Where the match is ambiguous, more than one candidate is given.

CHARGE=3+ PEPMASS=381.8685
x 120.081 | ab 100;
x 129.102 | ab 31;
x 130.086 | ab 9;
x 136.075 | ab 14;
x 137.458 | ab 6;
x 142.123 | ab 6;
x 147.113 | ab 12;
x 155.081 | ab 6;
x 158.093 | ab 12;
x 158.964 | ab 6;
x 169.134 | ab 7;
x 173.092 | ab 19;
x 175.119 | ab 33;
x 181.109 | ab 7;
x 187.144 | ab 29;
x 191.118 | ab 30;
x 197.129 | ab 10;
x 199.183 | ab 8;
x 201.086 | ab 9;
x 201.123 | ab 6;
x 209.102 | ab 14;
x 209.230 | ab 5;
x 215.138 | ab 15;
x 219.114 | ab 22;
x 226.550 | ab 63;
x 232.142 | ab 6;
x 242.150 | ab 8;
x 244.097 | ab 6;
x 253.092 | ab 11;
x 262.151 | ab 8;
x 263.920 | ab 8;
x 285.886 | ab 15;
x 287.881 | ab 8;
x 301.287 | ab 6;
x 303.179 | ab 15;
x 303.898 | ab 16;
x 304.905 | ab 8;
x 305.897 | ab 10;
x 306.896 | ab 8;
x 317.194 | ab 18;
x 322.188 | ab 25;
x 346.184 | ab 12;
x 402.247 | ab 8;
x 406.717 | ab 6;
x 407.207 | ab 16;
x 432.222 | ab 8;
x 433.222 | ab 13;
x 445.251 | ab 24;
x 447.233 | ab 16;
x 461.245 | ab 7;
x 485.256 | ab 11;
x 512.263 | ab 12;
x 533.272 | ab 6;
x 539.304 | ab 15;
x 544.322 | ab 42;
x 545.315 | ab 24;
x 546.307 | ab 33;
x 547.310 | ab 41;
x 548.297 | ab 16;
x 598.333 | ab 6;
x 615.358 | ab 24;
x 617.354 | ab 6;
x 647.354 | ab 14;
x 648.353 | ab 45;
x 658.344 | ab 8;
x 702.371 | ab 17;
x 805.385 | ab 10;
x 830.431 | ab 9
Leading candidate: AELQYHNIR (fairly high)
Molecular formula: C50H78N16O15 | Precursor error: +0.4 ppm | Intensity explained: 14% | Bonds covered: 6 of 8 | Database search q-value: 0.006 | From protein: Septin-type G domain-containing protein (FOMPIDRAFT_1024398, S8FL02) | Measured neutral mass: 1142.584 Da | Order not shown by the fragments: A1-E2, N7-I8
Identified fragments:
- 136.075: immonium Y
- 158.093: y(1)-NH3
- 173.092: a(2)
- 175.119: y(1)
- 201.086: b(2)
- 402.247: y(3)
- 407.207: y(6)-NH3++
- 539.304: y(4)
- 702.371: y(5)
- 830.431: y(6)

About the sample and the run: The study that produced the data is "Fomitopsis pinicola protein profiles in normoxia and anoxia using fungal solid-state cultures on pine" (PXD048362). The sample was sourced from Fomitopsis pinicola. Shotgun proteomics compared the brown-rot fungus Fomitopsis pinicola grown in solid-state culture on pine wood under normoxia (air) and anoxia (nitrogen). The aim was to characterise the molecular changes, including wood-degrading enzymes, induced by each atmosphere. The digesting enzyme was trypsin. The instrument used was Orbitrap Exploris 480.